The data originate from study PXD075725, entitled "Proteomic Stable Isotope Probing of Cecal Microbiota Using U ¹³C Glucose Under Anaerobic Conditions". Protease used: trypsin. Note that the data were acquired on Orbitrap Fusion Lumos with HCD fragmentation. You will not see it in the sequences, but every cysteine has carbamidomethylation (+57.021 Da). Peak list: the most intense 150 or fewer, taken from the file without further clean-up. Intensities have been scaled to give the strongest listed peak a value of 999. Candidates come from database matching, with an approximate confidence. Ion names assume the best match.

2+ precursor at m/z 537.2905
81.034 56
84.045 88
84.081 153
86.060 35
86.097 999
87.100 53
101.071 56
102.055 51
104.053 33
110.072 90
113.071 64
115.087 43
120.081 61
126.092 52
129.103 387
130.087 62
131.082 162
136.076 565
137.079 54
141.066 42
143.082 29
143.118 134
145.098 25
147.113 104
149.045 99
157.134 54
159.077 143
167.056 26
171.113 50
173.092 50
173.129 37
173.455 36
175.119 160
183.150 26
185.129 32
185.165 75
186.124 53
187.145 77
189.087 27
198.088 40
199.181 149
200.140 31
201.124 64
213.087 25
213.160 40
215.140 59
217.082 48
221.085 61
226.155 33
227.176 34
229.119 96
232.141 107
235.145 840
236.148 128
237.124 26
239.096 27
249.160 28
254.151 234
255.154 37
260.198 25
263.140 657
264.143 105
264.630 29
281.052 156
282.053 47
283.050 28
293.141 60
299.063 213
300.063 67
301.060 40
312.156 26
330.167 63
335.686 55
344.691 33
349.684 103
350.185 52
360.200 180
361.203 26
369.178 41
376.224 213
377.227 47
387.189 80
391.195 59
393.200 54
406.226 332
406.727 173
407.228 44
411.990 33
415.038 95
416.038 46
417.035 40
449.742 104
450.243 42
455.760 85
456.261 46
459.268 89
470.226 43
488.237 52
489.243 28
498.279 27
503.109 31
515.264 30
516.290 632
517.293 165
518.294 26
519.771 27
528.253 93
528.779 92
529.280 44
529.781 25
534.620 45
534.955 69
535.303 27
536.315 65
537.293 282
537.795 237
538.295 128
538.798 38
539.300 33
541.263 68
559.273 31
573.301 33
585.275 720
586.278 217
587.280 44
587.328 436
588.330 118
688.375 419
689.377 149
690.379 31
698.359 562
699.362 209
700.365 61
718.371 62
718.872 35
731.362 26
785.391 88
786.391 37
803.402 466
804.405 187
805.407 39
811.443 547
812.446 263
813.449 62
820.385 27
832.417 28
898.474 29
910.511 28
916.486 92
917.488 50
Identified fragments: 175.12 [y1 +R]; 391.20 [y3 +SE]; 528.25 [y4 +H]; 264.63 [y4++]; 585.28 [y5 +G]; 293.14 [y5++]; 698.36 [y6 +L]; 349.68 [y6++]; 811.44 [y7 +I]; 406.23 [y7++]; 910.51 [y8 +V]; 455.76 [y8++]; 263.14 [b2 +YV]; 376.22 [b3 +I]; 235.15 [a2]; 528.78 [precursor-NH3++]; 537.29 [precursor++]; 143.12 [int(LG-CO)]; 171.11 [int(LG)]; 185.17 [int(VI-CO)]; 189.09 [int(SE-CO)]; 199.18 [int(IL-CO)]; 213.16 [int(VI)]; 217.08 [int(SE)]; 227.18 [int(IL)]; 84.05 [imm. E-H2O]; 86.10 [imm. L/I]; 102.06 [imm. E]; 110.07 [imm. H]; 136.08 [imm. Y]; 87.10 [imm. L/I 13C]; 137.08 [imm. Y 13C]; 236.15 [a2 13C]; 264.14 [b2 13C]; 350.19 [y6++ 13C]; 377.23 [b3 13C]; 406.73 [y7++ 13C]; 407.23 [y7++ 13C2]; 456.26 [y8++ 13C]; 529.28 [precursor-NH3++ 13C]; 529.78 [precursor-NH3++ 13C2]; 537.80 [precursor++ 13C]; 538.30 [precursor++ 13C2]; 538.80 [precursor++ 13C3]; 586.28 [y5 13C]; 587.28 [y5 13C2]; 699.36 [y6 13C]; 700.37 [y6 13C2]; 812.45 [y7 13C]; 813.45 [y7 13C2]
Interpretation: YVILGHSER
Est. probability: 75%
Next best: YVIIGHSER 25%
Mass alone cannot separate the I and L versions.